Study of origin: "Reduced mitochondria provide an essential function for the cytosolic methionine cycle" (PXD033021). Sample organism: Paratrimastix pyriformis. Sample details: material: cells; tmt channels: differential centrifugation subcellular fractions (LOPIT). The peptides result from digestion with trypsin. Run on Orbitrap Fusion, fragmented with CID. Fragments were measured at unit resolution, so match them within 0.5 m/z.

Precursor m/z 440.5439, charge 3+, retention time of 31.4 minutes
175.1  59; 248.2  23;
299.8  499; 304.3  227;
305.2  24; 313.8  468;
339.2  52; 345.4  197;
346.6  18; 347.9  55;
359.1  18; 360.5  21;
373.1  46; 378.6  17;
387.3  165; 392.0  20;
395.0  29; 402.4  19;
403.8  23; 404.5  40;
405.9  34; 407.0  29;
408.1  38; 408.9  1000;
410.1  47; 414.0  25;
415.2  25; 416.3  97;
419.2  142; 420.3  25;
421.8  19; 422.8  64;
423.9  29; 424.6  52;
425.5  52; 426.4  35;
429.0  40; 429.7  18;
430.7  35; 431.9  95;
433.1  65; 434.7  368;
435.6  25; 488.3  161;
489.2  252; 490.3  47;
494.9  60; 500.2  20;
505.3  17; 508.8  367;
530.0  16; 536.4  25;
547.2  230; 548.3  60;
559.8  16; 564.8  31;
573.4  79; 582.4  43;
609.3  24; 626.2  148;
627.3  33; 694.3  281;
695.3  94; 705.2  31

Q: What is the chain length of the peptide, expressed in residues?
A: Residue count: 9.

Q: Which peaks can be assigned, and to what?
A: y1 = 175.1, y2 = 304.3, b4++ = 313.8, b1 = 345.4, b5++ = 387.3, y6++ = 416.3, precursor-H2O+++ = 434.7, y8++ = 488.3, b3 = 489.2, b3 iso1 = 490.3, b7++ = 508.8, y4 = 547.2, y4 iso1 = 548.3, b4 = 626.2, b4 iso1 = 627.3, y5 = 694.3, y5 iso1 = 695.3

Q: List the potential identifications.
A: [TMT6plex]-DSGHFNEER
Posterior probability: 99%